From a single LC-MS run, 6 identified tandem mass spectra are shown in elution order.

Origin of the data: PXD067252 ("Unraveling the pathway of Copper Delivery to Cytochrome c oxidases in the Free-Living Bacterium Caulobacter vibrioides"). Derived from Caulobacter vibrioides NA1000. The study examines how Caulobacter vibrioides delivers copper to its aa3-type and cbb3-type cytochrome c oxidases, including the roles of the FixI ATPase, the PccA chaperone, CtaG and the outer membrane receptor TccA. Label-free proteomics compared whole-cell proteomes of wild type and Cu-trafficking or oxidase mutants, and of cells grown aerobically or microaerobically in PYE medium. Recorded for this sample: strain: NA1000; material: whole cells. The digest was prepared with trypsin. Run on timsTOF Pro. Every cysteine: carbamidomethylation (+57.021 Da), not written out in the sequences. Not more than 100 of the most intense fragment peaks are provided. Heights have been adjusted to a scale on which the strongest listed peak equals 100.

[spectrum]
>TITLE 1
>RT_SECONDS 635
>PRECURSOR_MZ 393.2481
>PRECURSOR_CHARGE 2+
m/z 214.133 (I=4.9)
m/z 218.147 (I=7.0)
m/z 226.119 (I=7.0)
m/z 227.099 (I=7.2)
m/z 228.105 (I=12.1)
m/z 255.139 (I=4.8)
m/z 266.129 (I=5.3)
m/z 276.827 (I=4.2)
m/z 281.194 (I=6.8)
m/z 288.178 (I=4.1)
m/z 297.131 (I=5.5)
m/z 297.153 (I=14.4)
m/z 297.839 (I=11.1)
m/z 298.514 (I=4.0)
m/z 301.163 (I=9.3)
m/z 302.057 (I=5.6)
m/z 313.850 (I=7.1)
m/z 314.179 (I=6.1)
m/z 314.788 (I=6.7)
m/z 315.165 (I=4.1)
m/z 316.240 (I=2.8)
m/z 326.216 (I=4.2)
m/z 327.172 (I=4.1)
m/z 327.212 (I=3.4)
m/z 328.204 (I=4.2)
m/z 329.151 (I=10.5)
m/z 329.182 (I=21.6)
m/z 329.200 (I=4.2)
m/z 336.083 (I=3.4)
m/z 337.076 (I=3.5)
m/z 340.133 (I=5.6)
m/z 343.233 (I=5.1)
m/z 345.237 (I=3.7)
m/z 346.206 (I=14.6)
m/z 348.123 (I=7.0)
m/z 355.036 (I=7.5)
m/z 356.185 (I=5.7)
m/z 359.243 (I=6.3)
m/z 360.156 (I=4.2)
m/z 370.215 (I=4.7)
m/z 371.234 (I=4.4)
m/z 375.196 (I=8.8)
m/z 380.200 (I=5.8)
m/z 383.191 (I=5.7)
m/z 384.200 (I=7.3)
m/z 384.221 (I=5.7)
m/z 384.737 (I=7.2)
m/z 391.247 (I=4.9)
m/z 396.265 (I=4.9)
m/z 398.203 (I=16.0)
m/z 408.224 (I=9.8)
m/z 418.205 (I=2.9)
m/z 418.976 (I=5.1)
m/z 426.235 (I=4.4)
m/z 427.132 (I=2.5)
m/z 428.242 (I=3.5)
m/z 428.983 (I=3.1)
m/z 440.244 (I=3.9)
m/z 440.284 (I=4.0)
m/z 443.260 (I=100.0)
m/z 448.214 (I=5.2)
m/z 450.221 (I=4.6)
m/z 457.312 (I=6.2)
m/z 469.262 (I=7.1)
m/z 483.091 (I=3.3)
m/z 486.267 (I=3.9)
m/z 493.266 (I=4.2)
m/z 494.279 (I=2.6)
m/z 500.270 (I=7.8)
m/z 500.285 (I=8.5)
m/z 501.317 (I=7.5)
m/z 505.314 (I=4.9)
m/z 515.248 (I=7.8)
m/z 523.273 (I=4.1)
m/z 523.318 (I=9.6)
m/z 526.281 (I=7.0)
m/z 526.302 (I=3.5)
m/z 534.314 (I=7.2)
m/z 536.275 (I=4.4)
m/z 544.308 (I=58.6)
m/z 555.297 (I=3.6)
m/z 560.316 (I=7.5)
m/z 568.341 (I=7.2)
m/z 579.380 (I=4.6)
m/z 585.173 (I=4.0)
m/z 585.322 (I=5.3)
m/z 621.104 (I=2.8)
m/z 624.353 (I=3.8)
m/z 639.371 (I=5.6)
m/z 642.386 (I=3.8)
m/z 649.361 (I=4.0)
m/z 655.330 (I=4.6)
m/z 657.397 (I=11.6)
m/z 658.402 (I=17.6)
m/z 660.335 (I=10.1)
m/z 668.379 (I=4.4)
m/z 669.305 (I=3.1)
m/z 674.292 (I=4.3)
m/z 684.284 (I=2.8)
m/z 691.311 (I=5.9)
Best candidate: KITPQAK [very strong]
Matched intensity: 38% | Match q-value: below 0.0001 | Measured neutral mass: 784.482 Da
Labelled peaks: y2 = 218.147; internal PQA = 297.153; y3-17 = 329.182; y6^2+ = 329.200; b3 = 343.233; y3 = 346.206; precursor-17^2+ = 384.737; internal TPQA = 398.203; y4-17 = 426.235; b4 = 440.284; y4 = 443.260; y5-18 = 526.302; y5 = 544.308; b5 = 568.341; b6 = 639.371; y6 = 657.397

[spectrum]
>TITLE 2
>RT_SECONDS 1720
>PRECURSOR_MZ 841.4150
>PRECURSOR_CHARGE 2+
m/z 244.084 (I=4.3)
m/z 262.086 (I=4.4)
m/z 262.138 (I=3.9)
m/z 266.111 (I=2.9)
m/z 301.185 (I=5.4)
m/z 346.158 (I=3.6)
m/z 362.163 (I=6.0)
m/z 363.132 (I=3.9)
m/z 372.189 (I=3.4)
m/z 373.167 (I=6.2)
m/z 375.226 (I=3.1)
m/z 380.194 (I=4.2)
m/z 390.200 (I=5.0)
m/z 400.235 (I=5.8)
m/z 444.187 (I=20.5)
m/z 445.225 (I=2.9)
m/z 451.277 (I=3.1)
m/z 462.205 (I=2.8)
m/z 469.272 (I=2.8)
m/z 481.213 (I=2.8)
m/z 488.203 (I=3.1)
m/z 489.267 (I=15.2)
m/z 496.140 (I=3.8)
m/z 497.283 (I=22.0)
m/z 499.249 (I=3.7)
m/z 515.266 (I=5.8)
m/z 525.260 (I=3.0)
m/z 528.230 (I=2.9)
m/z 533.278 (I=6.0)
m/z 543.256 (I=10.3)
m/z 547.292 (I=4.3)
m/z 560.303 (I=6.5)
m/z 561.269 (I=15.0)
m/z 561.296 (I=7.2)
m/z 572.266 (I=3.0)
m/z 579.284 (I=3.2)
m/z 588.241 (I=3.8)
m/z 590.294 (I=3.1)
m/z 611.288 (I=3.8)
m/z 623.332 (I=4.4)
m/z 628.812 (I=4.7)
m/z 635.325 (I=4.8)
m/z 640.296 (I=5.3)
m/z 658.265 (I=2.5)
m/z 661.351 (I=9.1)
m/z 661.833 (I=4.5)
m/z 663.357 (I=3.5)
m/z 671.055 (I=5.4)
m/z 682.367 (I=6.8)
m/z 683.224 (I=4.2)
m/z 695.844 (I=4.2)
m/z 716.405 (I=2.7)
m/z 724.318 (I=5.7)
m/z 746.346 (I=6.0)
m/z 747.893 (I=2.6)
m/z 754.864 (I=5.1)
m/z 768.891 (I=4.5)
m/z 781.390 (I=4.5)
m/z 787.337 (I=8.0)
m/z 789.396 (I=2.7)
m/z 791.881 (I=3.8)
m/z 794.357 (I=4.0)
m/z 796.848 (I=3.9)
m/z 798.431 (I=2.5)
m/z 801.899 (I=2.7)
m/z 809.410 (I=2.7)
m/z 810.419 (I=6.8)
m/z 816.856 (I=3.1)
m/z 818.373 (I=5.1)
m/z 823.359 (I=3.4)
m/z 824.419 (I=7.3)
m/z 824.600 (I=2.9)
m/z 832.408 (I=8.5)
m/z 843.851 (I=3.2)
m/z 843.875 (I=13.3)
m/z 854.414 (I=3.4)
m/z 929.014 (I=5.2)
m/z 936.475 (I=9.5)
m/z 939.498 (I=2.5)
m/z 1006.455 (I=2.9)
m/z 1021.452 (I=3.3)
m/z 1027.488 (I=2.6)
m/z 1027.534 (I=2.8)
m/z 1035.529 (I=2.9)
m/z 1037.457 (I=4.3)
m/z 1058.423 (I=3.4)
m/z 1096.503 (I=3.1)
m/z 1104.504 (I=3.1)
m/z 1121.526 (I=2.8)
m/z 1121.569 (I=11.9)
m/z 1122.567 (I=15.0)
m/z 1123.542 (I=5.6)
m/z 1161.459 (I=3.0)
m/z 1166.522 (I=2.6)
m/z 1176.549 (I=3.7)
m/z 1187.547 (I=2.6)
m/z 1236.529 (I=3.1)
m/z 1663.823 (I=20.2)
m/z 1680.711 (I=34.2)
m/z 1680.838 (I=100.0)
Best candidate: VGGM[+15.9949]TVGQFQTAVQDK [very strong]
Matched intensity: 28% | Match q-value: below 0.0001 | Measured neutral mass: 1680.815 Da
Labelled peaks: internal GGM[+15.9949] = 262.086; y2 = 262.138; internal GGM[+15.9949]T = 363.132; y3-18 = 372.189; y3-17 = 373.167; y3 = 390.200; b5-18 = 444.187; b5 = 462.205; y4 = 489.267; a6 = 533.278; b6-18 = 543.256; y5 = 560.303; b6 = 561.269; y6 = 661.351; b8 = 746.346; y14-17^2+ = 754.864; y7 = 789.396; y15^2+ = 791.881; precursor-64^2+ = 809.410; precursor-18^2+ = 832.408; y8 = 936.475; b11-18 = 1104.504; y10 = 1121.569; y10 13C = 1122.567; b12-17 = 1176.549

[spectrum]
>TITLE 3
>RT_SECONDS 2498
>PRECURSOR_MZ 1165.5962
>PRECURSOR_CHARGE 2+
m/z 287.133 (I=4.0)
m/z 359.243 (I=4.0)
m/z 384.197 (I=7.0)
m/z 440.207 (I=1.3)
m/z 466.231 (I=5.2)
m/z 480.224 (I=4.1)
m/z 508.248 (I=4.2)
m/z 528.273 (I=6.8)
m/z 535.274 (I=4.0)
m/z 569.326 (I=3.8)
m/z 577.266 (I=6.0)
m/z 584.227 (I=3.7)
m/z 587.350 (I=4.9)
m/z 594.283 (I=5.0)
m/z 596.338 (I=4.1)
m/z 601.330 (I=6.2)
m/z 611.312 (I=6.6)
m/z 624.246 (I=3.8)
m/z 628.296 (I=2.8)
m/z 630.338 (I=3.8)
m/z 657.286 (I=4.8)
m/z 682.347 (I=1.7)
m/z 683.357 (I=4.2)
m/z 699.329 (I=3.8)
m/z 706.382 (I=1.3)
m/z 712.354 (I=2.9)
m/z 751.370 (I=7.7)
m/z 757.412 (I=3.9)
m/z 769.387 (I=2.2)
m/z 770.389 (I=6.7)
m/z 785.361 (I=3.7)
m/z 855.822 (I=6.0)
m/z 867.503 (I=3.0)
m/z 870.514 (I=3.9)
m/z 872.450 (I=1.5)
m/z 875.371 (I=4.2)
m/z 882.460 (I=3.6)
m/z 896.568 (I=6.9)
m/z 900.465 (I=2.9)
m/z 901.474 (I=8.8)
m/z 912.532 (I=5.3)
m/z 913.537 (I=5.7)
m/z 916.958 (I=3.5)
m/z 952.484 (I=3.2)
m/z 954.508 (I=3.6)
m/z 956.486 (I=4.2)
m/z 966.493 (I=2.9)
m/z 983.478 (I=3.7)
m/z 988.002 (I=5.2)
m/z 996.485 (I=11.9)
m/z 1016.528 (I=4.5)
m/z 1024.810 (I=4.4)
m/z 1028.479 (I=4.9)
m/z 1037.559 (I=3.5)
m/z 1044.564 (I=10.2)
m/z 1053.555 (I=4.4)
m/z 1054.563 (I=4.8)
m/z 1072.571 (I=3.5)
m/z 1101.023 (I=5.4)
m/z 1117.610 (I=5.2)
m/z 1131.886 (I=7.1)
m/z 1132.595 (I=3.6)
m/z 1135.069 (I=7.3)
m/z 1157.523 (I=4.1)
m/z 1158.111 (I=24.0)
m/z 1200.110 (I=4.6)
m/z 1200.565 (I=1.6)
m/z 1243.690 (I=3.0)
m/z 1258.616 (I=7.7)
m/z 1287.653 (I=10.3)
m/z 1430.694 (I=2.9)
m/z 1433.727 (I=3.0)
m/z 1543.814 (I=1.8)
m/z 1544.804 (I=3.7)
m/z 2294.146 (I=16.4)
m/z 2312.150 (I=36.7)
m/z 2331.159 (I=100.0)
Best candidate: SQAQLTASLTAGWNGEQLDALR [strong]
Matched intensity: 15% | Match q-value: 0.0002 | Measured neutral mass: 2329.178 Da
Labelled peaks: b3 = 287.133; y3 = 359.243; b5 = 528.273; y5 = 587.350; b6-18 = 611.312; b7-18 = 682.347; b8-18 = 769.387; b9-18 = 882.460; b9 = 900.465; y8 = 901.474; a11 = 1044.564; b11-18 = 1054.563; b11 = 1072.571; y11 = 1258.616; y13 = 1430.694; y14 = 1543.814

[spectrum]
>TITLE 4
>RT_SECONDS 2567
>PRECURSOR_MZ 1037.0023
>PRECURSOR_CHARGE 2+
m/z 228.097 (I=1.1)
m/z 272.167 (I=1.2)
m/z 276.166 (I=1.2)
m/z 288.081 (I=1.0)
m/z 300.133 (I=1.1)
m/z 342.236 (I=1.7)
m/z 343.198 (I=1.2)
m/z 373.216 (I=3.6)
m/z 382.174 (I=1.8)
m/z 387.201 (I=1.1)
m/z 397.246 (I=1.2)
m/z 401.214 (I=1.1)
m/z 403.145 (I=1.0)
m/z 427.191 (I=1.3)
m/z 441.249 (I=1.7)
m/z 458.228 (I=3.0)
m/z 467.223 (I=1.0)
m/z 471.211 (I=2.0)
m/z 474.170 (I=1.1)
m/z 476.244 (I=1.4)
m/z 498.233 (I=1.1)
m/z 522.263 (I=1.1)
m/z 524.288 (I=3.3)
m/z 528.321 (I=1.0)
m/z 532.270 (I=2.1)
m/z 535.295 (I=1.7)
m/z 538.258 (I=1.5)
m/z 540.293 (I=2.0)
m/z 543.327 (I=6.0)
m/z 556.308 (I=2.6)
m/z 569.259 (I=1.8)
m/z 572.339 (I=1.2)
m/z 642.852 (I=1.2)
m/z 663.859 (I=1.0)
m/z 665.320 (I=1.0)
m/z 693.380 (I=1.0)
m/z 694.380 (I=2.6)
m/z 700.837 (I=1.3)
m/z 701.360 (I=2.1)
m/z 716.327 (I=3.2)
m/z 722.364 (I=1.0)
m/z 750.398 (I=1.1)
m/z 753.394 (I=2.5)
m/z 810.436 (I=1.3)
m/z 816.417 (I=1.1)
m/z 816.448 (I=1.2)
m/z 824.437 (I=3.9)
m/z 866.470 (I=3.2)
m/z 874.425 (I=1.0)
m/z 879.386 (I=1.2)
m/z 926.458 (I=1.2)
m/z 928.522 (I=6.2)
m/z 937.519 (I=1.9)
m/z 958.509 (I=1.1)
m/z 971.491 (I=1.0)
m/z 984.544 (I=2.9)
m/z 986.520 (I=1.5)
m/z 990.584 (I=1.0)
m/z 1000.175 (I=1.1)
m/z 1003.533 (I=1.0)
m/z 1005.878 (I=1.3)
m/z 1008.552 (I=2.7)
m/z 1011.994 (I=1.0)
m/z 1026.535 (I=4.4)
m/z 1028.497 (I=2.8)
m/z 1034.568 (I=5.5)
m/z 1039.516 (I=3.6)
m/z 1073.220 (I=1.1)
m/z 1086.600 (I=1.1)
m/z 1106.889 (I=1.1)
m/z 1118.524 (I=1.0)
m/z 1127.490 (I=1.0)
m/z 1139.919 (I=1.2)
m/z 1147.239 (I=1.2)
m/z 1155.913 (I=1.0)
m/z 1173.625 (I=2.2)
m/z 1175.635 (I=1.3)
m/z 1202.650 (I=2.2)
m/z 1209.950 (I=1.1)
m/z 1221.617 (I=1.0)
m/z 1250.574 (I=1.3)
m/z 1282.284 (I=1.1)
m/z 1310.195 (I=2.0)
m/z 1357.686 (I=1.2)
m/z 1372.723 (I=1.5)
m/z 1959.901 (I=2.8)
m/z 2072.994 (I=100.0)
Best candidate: LPDGDAFYADALAFQTTTR [strong]
Matched intensity: 50% | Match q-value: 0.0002 | Measured neutral mass: 2071.990 Da
Labelled peaks: y2 = 276.166; b6 = 569.259; b7 = 716.327; y6 = 753.394; y7 = 824.437; y16^2+ = 874.425; b8 = 879.386; y8 = 937.519; y9 = 1008.552; precursor-17^2+ = 1028.497; y12 = 1357.686; y18 = 1959.901; precursor = 2072.994

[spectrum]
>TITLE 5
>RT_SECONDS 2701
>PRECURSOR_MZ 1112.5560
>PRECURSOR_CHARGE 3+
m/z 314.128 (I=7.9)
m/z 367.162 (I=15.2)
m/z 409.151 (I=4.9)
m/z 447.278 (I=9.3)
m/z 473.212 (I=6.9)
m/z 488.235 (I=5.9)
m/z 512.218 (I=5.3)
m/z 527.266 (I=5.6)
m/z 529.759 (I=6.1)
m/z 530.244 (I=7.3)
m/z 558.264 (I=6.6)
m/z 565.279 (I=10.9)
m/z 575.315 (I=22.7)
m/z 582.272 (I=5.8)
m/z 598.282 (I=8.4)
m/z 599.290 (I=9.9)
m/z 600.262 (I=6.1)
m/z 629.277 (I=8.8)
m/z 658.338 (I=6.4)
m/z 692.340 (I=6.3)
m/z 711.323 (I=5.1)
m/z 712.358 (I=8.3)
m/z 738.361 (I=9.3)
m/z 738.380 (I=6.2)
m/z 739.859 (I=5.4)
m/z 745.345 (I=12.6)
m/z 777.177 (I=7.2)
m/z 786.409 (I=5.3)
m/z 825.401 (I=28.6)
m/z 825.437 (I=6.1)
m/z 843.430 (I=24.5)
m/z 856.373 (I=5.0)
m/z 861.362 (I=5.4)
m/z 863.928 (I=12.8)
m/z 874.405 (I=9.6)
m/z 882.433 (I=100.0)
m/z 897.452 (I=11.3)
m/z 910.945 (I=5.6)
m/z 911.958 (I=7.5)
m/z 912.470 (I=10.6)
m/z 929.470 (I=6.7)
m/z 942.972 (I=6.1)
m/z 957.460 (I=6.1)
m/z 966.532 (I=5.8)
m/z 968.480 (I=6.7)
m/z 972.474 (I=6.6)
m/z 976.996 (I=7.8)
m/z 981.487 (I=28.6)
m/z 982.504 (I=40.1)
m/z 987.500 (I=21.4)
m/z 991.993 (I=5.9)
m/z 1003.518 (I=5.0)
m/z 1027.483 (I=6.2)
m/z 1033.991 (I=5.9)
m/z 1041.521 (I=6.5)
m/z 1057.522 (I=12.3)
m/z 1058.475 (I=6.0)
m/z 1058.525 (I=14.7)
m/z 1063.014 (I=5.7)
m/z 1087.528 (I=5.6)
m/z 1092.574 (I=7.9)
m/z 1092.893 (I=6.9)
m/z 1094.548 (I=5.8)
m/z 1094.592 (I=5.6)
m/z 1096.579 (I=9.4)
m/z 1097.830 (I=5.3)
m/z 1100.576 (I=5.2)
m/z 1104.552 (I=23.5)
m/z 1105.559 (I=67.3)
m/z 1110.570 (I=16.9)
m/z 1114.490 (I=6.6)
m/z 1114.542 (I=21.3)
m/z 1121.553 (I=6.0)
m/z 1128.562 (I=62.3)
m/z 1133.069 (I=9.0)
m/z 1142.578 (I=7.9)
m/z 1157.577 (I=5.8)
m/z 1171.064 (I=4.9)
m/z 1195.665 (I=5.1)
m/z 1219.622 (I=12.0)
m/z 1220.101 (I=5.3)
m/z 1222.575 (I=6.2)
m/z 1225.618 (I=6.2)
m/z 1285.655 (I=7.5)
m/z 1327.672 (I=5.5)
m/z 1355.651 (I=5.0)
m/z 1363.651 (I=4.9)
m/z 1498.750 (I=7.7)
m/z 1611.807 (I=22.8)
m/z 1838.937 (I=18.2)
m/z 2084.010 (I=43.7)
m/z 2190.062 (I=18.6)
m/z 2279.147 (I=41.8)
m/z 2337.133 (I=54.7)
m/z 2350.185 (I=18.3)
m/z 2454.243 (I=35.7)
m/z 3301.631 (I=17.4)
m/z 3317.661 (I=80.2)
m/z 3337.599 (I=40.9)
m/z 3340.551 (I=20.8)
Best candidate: AGATTNTQQLAAPESAVNLNMGTLVGSYESIAR [very strong]
Matched intensity: 49% | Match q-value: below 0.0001 | Measured neutral mass: 3334.646 Da
Labelled peaks: y5 = 575.315; internal PESAVN = 598.282; b7-18 = 599.290; b7-17 = 600.262; y13^2+ = 692.340; y6 = 738.380; b8 = 745.345; y7 = 825.401; b9-17 = 856.373; y8 = 882.433; y17^2+ = 912.470; b10-18 = 968.480; y9 = 981.487; y19-18^2+ = 982.504; b11 = 1057.522; b11 13C = 1058.525; y10 = 1094.592; a12 = 1100.576; y21^2+ = 1104.552; b12-18 = 1110.570; b12 = 1128.562; b13 = 1225.618; b17 = 1611.807; b19 = 1838.937; b21 = 2084.010; y21-18 = 2190.062; y22 = 2279.147; b24-18 = 2337.133; y23 = 2350.185; b25 = 2454.243

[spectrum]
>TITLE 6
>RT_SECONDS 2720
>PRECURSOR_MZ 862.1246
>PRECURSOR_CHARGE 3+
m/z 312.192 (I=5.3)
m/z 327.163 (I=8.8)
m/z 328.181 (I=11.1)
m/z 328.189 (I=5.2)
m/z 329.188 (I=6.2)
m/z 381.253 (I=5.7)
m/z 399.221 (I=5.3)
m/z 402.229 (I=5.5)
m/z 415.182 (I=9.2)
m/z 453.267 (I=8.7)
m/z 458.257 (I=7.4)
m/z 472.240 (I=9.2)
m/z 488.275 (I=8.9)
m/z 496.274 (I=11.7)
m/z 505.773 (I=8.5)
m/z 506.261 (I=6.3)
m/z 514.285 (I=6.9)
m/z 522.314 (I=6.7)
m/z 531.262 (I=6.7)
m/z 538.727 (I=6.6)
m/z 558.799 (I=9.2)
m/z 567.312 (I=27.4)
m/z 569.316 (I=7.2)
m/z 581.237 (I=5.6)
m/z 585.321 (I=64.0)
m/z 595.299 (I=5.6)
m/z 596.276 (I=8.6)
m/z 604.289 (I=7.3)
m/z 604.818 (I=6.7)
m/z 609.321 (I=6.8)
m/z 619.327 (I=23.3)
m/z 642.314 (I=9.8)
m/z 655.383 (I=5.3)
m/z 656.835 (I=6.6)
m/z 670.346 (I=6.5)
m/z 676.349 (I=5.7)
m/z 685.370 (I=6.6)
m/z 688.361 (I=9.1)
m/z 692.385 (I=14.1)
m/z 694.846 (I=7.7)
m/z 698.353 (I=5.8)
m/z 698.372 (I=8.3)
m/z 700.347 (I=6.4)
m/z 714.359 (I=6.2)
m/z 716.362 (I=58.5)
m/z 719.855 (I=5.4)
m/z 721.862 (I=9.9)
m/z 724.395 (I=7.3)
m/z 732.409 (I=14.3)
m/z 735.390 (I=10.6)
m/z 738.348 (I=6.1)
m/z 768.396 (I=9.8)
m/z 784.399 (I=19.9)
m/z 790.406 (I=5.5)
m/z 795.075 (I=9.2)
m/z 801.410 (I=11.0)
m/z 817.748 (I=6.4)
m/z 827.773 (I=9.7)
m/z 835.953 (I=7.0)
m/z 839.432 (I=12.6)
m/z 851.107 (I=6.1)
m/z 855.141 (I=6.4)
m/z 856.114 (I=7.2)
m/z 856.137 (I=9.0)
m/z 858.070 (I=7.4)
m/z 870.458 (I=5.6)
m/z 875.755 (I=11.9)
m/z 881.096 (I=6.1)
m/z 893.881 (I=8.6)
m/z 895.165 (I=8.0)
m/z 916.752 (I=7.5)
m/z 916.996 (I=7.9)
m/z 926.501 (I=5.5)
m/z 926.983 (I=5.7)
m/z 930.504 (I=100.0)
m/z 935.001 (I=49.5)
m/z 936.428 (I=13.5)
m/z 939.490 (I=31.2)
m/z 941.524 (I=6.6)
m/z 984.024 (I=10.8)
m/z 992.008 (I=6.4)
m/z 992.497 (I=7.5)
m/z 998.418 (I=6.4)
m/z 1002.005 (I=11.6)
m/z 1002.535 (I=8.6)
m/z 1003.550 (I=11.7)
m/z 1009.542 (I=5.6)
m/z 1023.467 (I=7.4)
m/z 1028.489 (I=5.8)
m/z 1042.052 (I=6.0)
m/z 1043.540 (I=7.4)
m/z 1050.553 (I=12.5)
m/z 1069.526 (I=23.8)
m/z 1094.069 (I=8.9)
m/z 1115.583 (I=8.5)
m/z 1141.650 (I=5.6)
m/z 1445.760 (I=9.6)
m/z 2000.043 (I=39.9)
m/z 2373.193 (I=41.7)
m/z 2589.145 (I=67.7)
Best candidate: VIDASVMPTLIGGNTNAPTIMIAER [strong]
Matched intensity: 37% | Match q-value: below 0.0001 | Measured neutral mass: 2583.352 Da
Labelled peaks: internal PTL = 312.192; b3 = 328.189; b4 = 399.221; y4 = 488.275; b6-18 = 567.312; b6 = 585.321; y5 = 619.327; y12-18^2+ = 656.835; b7-18 = 698.353; y14-17^2+ = 714.359; b7 = 716.362; y6 = 732.409; y16^2+ = 835.953; precursor-18^3+ = 856.114; y18-17^2+ = 926.501; y8 = 930.504; y18^2+ = 935.001; y19-17^2+ = 992.008; b10-18 = 1009.542; y10 = 1115.583; y19 = 2000.043